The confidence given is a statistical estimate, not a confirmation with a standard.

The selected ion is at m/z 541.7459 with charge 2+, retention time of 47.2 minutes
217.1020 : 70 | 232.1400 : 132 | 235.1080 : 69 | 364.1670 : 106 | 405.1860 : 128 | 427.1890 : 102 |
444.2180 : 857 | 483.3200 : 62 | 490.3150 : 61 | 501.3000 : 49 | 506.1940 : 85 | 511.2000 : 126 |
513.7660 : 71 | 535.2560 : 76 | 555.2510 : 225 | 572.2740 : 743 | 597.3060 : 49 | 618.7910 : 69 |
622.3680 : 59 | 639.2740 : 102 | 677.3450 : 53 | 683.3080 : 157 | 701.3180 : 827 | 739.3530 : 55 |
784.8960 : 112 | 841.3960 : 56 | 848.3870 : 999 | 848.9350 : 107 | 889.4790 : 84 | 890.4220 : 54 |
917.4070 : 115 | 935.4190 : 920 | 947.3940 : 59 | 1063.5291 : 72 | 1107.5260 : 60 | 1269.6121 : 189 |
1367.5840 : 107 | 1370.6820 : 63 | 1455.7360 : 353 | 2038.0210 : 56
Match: FSFEQPDGR (99%)
PTMs: none
Formula: C48H67N13O16
Theoretical neutral mass: 1081.4829 Da
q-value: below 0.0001
Neutral mass: 1081.477 Da
Order not shown by the fragments: P6-D7, G8-R9
Identified fragments: 232.1400: y2; 235.1080: b2; 364.1670: b3-H2O; 427.1890: y4-NH3; 444.2180: y4; 555.2510: y5-NH3; 572.2740: y5; 639.2740: b5; 683.3080: y6-H2O; 701.3180: y6; 848.3870: y7; 917.4070: y8-H2O; 935.4190: y8

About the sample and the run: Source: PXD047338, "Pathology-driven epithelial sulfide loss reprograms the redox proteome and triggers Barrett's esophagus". Biological source: Homo sapiens. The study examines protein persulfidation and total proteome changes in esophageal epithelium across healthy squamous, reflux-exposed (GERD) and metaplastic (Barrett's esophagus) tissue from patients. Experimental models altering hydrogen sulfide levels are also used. Sample conditions: material: esophageal biopsy. Cleavage enzyme: trypsin. These spectra were measured on timsTOF Pro 2.